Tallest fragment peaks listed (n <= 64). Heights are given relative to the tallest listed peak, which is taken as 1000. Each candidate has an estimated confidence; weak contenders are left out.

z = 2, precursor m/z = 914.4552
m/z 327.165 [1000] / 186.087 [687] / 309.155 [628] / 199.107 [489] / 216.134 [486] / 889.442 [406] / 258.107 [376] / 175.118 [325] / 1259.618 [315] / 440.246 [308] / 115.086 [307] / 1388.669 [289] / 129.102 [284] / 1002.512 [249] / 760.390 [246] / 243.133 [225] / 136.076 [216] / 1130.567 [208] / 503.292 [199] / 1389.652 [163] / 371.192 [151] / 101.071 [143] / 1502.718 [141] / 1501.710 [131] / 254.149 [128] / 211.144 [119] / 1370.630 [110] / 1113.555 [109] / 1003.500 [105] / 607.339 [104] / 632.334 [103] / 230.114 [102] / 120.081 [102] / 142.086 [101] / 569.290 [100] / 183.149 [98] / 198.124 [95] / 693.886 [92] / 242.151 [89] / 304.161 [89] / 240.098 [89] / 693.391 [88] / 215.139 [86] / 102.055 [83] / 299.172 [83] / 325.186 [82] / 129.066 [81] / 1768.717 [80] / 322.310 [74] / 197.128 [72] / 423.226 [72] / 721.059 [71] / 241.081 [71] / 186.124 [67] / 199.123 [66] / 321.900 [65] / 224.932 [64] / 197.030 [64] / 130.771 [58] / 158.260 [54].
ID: [Formyl]-IGQLEEQLEQEAKER
P(correct): 85%
Competing matches: anything else (confidence 15%)
PTMs: formylation on the N-terminus
Formula: C76H126N22O30
Theoretical neutral mass: 1826.9010 Da
Error: -2.8 ppm
Backbone bonds with an ion: 13 of 14
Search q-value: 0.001
Protein match: Myosin-10 (Myh10, Q61879)
Position in protein: 1823-1837
Taxon: Mus musculus
Observed mass: 1826.896 Da
Fragment matches: immonium Q at 101.07, immonium E at 102.06, b1+ at 142.09, y1+ at 175.12, internal GQ at 186.09, b2+ at 199.11, internal LE-CO at 215.14, internal EQ-CO at 230.11, internal EQ-H2O at 240.10, internal QL at 242.15, internal LE at 243.13, internal EQ at 258.11, a3+ at 299.17, y2+ at 304.16, b3-H2O+ at 309.16, b3+ at 327.17, internal QLE at 371.19, b4-NH3+ at 423.23, b4+ at 440.25, y4+ at 503.29, b5+ at 569.29, y5+ at 632.33, y6+ at 760.39, y7+ at 889.44, y8+ at 1002.51, y9-NH3+ at 1113.56, y9+ at 1130.57, y10+ at 1259.62, y11-H2O+ at 1370.63, y11+ at 1388.67

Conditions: Origin (species): Mus musculus. Digestion: trypsin. Measured on Q Exactive HF (HCD).